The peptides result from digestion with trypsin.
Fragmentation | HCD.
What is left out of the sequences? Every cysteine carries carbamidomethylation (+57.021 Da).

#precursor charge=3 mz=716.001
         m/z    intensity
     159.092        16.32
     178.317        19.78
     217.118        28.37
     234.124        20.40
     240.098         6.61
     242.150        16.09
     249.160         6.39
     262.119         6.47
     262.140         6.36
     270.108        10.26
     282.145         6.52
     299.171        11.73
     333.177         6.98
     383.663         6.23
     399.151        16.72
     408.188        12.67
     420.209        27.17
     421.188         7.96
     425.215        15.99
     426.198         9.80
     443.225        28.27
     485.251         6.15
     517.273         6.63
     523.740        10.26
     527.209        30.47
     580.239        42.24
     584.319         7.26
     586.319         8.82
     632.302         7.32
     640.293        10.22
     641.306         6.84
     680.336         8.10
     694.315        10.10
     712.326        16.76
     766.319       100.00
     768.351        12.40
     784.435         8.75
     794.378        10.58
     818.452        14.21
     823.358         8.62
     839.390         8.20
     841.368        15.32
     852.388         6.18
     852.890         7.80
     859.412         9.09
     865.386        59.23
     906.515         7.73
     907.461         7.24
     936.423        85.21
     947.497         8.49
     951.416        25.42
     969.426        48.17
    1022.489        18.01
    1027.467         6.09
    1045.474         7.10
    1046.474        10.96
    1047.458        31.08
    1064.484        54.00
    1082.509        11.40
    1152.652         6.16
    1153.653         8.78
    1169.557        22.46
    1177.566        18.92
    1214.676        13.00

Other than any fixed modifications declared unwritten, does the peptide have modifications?
No, none.

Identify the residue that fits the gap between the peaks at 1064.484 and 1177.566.
The two peaks differ by 113.082; this matches leucine or isoleucine (L/I), residue mass 113.084.

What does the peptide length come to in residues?
The peptide is 20 residues long.

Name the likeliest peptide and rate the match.
QGLGSPGDEQLQAVWCSADK
Posterior probability: 99%
Alternatives: none close

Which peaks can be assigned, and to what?
262.140 -> y2, 333.177 -> y3, 420.209 -> y4, 580.239 -> y5, 766.319 -> y6, 383.663 -> y6 2+, 865.386 -> y7, 936.423 -> y8, 1064.484 -> y9, 1177.566 -> y10, 852.388 -> y15 2+, 299.171 -> b3, 443.225 -> b5, 712.326 -> b8, 841.368 -> b9, 969.426 -> b10, 1082.509 -> b11, 1046.474 -> y9-H2O, 1047.458 -> y9-NH3, 523.740 -> y9-H2O 2+, 282.145 -> b3-NH3, 425.215 -> b5-H2O, 426.198 -> b5-NH3, 694.315 -> b8-H2O, 823.358 -> b9-H2O, 951.416 -> b10-H2O, 242.150 -> QL internal, 270.108 -> PGD internal, 399.151 -> PGDE internal, 485.251 -> QAVW internal, 527.209 -> PGDEQ internal, 640.293 -> PGDEQL internal, 159.092 -> immonium W, 852.890 -> y15 2+ iso1
Likely co-fragmented peptide: NFFDLNYAAAER, charge 2, m/z 715.84; its peaks: 262.119 -> b2, 517.273 -> y5, 680.336 -> y6, 794.378 -> y7, 907.461 -> y8, 1022.489 -> y9, 1169.557 -> y10